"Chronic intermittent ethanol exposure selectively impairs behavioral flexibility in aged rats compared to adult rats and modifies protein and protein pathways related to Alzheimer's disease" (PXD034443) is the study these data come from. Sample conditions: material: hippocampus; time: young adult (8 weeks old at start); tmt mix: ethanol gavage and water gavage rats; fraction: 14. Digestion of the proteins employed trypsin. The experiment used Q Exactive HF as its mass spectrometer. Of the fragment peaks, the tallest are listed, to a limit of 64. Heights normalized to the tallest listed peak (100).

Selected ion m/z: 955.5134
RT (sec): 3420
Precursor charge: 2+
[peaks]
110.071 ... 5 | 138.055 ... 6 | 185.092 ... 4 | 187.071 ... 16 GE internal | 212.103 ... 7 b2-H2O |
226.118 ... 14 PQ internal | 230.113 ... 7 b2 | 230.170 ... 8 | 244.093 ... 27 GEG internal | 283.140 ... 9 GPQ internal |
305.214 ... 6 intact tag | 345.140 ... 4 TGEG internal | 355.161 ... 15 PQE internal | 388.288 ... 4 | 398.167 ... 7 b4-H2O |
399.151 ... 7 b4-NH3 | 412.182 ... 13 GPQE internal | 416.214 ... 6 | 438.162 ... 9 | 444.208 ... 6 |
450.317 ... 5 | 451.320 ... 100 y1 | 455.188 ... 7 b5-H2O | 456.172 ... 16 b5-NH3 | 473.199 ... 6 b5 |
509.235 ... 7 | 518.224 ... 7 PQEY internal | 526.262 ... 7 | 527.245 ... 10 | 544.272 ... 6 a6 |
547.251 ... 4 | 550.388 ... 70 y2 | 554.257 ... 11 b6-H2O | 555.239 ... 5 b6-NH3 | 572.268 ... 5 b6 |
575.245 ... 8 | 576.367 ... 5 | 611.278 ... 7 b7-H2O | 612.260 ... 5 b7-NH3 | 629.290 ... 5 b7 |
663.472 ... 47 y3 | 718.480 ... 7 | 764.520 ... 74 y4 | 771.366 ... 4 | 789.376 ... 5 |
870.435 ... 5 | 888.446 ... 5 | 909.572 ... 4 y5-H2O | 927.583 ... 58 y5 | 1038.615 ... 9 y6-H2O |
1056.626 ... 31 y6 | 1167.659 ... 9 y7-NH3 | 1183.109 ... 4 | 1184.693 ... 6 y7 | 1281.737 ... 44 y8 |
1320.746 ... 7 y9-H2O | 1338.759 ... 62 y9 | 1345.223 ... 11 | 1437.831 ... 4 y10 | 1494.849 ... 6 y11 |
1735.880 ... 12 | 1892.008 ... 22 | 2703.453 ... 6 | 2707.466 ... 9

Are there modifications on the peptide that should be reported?
Yes, this peptide carries a TMTpro tag on K15.

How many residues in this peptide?
Residue count: 15.

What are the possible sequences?
QTGEGVGPQEYTLVK(+304.21) (0.99)

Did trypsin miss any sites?
Zero.

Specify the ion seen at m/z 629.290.
m/z 629.290 is labelled b7, which refers to the first 7 residues (QTGEGVG), charge 1+.